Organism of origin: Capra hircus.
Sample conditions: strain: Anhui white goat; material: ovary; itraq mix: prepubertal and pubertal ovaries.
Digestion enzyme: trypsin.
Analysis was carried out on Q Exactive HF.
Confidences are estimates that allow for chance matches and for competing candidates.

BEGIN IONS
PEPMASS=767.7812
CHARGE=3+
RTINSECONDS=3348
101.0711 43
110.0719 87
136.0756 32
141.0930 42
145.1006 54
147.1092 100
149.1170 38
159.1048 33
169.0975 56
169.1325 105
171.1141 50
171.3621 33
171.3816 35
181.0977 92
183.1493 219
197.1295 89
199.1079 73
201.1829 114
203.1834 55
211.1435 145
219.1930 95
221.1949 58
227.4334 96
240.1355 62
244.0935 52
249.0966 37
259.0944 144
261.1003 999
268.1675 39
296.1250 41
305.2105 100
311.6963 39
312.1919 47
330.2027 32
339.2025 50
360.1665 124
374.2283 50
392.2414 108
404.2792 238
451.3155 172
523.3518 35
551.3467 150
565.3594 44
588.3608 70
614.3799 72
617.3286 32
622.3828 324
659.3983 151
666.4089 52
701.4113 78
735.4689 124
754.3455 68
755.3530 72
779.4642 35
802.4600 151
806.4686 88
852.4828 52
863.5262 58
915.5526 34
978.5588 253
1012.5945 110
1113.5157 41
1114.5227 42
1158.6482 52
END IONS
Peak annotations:
m/z 451.3155: y1 +K(itraq8)
m/z 614.3799: y2 +Y
m/z 701.4113: y3 +S
m/z 802.4600: y4 +T
m/z 1012.5945: y6 +PL
m/z 404.2792: b1 +(itraq8)-V
m/z 551.3467: b2 +F
m/z 622.3828: b3 +A
m/z 735.4689: b4 +I
m/z 863.5262: b5 +Q
m/z 978.5588: b6 +D
m/z 1158.6482: b8-H2O
m/z 523.3518: a2
m/z 312.1919: internal-PTL
m/z 101.0711: immonium Q
m/z 136.0756: immonium Y
m/z 305.2105: cleaved tag
Possible identities: {"(itraq8)-VFAIQDPTLPLTSYK(itraq8)": "99%"}
Elemental formula: C94[13C]14H173N23[15N]2O29; Explained intensity: 33%; Bond coverage: 11 of 14; Order taken from the database: P7-L9, P10-L11
Apparently also in the isolation window: (itraq8)-SPVAFLAPVMNLPEEHSR (3+, m/z 766.74): b3 588.3608, b4 659.3983, y6 754.3455, b5 806.4686